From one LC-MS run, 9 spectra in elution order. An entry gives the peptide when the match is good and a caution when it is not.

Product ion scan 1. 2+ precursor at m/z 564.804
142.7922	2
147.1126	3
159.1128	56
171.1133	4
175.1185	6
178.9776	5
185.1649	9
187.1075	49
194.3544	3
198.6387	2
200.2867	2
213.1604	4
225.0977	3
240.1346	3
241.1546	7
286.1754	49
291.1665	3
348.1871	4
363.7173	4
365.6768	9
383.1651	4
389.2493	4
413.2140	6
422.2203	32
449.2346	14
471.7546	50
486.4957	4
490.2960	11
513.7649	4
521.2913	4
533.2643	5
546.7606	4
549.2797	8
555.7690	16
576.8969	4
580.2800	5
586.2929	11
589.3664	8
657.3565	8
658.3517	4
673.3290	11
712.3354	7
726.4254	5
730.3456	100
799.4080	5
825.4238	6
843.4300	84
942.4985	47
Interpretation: SVVLGSHTGSGK (very high)
Modified residues: none; Cleavages seen: 10 of 11
Peak annotations: {"730.35": "y8", "843.43": "y9", "159.11": "a2", "471.75": "y10^2", "286.18": "b3", "187.11": "b2", "942.50": "y10", "422.22": "y9^2", "449.23": "y5", "586.29": "y6", "673.33": "y7", "185.16": "int. VL-CO", "365.68": "y8^2", "712.34": "y8-H2O", "413.21": "y9-H2O^2", "825.42": "y9-H2O", "171.11": "int. LG", "348.19": "y4", "213.16": "int. VL", "383.17": "int. GSHT", "521.29": "y11^2", "147.11": "y1", "291.17": "y3", "225.10": "int. SH"}

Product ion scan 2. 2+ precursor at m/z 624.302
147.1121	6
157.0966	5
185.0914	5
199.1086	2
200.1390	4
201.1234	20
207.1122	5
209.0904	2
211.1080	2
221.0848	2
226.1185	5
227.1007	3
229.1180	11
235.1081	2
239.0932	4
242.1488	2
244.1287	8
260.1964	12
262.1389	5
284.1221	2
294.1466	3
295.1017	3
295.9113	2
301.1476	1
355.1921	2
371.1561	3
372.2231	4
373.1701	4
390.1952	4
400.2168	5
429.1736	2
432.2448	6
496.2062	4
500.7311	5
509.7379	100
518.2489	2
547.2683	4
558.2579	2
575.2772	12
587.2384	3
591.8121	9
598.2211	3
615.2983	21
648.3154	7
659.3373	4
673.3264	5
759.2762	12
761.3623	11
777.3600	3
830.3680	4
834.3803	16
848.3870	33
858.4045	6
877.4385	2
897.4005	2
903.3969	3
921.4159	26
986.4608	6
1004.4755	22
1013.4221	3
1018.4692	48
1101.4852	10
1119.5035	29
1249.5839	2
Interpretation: KDGVSWGQQDK (very high)
Modified residues: none; Cleavages seen: 10 of 10
Peak annotations: {"848.39": "y7", "1119.50": "y10", "1004.48": "y9", "615.30": "p-H2O^2", "575.28": "y5", "761.36": "y6", "1101.49": "b10", "244.13": "b2", "986.46": "b9", "147.11": "y1", "858.40": "b8", "262.14": "y2", "226.12": "b2-H2O", "673.33": "b6", "400.22": "b4", "372.22": "a4", "830.37": "y7-H2O", "373.17": "y3-NH3", "390.20": "y3", "227.10": "b2-NH3", "558.26": "y5-NH3", "518.25": "y4", "429.17": "int. GQQD", "284.12": "b3-NH3", "301.15": "b3"}

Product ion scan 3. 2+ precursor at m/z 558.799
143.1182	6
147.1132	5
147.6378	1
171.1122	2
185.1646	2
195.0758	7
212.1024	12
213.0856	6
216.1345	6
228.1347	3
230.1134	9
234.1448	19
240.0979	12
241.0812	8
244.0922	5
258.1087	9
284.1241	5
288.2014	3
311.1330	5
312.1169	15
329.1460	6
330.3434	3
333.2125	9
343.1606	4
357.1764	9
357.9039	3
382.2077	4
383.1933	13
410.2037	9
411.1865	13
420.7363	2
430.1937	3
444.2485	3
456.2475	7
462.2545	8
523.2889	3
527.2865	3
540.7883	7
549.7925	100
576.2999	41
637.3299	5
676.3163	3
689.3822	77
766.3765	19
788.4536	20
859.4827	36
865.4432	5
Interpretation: QEAVINEVSK (very high)
Modified residues: none; Cleavages seen: 8 of 9
Peak annotations: {"549.79": "p-H2O^2", "689.38": "y6", "576.30": "y5", "859.48": "y8", "788.45": "y7", "234.14": "y2", "766.38": "b7-H2O", "312.12": "b3-NH3", "411.19": "b4-NH3", "240.10": "b2-H2O", "357.18": "int. INE", "410.20": "b4-H2O", "333.21": "y3", "230.11": "a2", "258.11": "b2", "241.08": "b2-NH3", "462.25": "y4", "456.25": "int. VINE", "329.15": "b3", "143.12": "int. AV-CO", "216.13": "y2-H2O", "244.09": "int. NE", "147.11": "y1", "311.13": "b3-H2O", "637.33": "b6-H2O", "865.44": "b8-H2O", "343.16": "int. NEV", "444.25": "y4-H2O", "523.29": "b5-H2O", "430.19": "int. NEVS", "228.13": "int. IN", "171.11": "int. AV"}

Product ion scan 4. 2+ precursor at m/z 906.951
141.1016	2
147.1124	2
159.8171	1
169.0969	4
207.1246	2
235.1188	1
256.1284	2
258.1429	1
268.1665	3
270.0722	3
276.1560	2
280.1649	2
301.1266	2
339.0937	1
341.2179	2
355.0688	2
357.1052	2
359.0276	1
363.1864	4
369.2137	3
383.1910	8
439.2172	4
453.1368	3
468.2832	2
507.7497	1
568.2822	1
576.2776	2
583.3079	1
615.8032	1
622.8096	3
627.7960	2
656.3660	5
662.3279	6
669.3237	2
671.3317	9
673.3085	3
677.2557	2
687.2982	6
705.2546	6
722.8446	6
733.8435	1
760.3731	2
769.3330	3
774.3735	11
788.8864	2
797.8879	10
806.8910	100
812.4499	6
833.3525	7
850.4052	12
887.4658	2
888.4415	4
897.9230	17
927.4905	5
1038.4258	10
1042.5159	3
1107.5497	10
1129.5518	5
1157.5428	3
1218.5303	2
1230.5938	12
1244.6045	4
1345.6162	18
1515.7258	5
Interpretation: none found

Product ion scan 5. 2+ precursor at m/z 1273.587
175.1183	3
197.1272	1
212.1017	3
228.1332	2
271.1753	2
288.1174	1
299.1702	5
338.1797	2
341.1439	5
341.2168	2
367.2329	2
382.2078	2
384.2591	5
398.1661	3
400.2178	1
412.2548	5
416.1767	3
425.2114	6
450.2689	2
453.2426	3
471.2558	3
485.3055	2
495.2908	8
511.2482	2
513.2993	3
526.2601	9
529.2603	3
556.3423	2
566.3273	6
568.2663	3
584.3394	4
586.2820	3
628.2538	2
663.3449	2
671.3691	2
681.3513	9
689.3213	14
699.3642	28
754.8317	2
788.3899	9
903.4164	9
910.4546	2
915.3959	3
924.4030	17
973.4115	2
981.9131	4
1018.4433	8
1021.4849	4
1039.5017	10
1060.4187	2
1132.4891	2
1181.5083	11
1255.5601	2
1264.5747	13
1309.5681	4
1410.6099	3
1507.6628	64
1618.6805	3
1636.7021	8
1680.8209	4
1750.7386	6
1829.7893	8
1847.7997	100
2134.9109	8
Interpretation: LGLGATADPNEPTQYDDVYTSYR (very high)
Modified residues: none; Cleavages seen: 19 of 22
Peak annotations: {"1847.80": "y15", "1507.66": "y12", "699.36": "b8", "924.40": "y15^2", "689.32": "y5", "1264.57": "p-H2O^2", "1181.51": "y9", "1039.50": "b11", "681.35": "b8-H2O", "788.39": "y6", "903.42": "y7", "526.26": "y4", "1636.70": "y13", "2134.91": "y18", "1018.44": "y8", "495.29": "b6-H2O", "1829.79": "y15-H2O", "425.21": "y3", "566.33": "b7-H2O", "1750.74": "y14", "299.17": "int. GLGA", "384.26": "a5", "341.14": "int. PNE", "412.25": "b5", "1021.48": "b11-H2O", "1309.57": "y10", "981.91": "y16^2", "584.34": "b7", "175.12": "y1", "212.10": "int. PN", "1410.61": "y11", "915.40": "y15-H2O^2", "513.30": "b6", "398.17": "int. ADPN", "1618.68": "y13-H2O", "338.18": "y2", "485.31": "a6", "910.45": "b10", "556.34": "a7", "671.37": "a8", "973.41": "y16-NH3^2", "228.13": "int. GLG", "341.22": "b4", "288.12": "int. TAD"}

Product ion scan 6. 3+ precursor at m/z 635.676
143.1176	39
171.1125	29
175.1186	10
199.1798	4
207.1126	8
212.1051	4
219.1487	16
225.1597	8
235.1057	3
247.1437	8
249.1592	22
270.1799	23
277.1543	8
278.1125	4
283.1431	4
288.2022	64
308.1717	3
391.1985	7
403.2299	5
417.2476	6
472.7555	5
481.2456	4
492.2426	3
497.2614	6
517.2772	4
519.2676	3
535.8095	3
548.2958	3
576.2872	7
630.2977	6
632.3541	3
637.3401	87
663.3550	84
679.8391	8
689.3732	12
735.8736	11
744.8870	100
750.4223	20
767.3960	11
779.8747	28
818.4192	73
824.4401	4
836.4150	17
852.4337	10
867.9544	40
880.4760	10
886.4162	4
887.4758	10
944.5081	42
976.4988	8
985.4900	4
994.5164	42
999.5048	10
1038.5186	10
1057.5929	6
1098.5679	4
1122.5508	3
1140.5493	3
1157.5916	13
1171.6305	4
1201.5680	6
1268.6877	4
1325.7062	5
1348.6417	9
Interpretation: AVVFYGPNIGHIPHDIR (very high)
Modified residues: none; Cleavages seen: 14 of 16
Peak annotations: {"744.89": "y13^2", "637.34": "b6", "663.36": "y12^2", "818.42": "y14^2", "288.20": "y2", "944.51": "y8", "867.95": "y15^2", "143.12": "a2", "171.11": "b2", "270.18": "b3", "750.42": "y6", "219.15": "int. VF-CO", "735.87": "y13-H2O^2", "887.48": "y7", "175.12": "y1", "247.14": "int. VF", "417.25": "b4", "1057.59": "y9", "472.76": "y8^2", "403.23": "y3", "1325.71": "y12", "1268.69": "b12", "1171.63": "y10", "308.17": "int. IGH", "632.35": "int. PNIGHI", "519.27": "int. PNIGH"}

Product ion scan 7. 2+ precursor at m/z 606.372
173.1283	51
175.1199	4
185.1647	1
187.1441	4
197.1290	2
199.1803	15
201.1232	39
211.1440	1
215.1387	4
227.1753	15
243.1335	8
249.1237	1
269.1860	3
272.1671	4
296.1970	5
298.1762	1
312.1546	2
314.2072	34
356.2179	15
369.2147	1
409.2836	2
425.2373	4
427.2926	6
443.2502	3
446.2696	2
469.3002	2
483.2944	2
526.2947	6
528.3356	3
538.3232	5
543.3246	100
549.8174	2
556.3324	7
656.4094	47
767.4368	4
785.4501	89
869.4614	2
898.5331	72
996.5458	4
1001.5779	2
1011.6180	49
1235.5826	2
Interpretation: SILLEIPSLAR (very high)
Modified residues: none; Cleavages seen: 7 of 10
Peak annotations: {"543.32": "y5", "785.45": "y7", "898.53": "y8", "173.13": "a2", "1011.62": "y9", "656.41": "y6", "201.12": "b2", "314.21": "b3", "227.18": "int. IL", "356.22": "int. LLE", "199.18": "int. IL-CO", "243.13": "int. LE", "556.33": "b5", "526.29": "y5-NH3", "427.29": "b4", "538.32": "b5-H2O", "296.20": "b3-H2O", "215.14": "int. LE-CO", "175.12": "y1", "272.17": "y5^2", "767.44": "y7-H2O", "528.34": "a5", "469.30": "int. ILLE", "409.28": "b4-H2O", "446.27": "y4", "369.21": "int. PSLA", "211.14": "int. IP", "298.18": "int. IPS"}

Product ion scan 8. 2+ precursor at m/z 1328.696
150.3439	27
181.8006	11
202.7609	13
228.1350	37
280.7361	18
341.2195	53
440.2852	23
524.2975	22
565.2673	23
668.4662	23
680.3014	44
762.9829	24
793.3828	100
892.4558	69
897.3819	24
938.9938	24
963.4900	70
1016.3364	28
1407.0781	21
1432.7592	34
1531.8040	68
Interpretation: LNLVSNAQGEVVENLLAVLDNFER (high)
Modified residues: none; Cleavages seen: 10 of 23
Peak annotations: {"793.38": "y6", "963.49": "y8", "892.46": "y7", "1531.80": "y13", "341.22": "b3", "680.30": "y5", "228.14": "b2", "1432.76": "y12", "565.27": "y4", "440.29": "b4"}

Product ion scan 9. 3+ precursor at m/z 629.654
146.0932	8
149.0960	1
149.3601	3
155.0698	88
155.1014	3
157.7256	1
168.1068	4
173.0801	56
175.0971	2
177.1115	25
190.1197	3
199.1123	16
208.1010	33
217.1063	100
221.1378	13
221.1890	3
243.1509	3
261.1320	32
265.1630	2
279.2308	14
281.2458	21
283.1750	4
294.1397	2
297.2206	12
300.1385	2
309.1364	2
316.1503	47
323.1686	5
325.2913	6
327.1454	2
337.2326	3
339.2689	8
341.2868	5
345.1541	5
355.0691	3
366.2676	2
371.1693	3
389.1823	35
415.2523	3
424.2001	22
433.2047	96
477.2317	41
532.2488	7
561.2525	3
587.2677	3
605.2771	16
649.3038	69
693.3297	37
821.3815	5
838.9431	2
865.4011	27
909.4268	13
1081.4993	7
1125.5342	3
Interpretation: unknown

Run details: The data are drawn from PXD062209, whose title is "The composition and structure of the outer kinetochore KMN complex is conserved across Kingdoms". The sample is from Arabidopsis thaliana. Sample conditions: material: cell suspension culture; extract: GSrhino affinity purification, on-bead digest. Enzymatic digestion was performed using trypsin. Spectra from Q Exactive.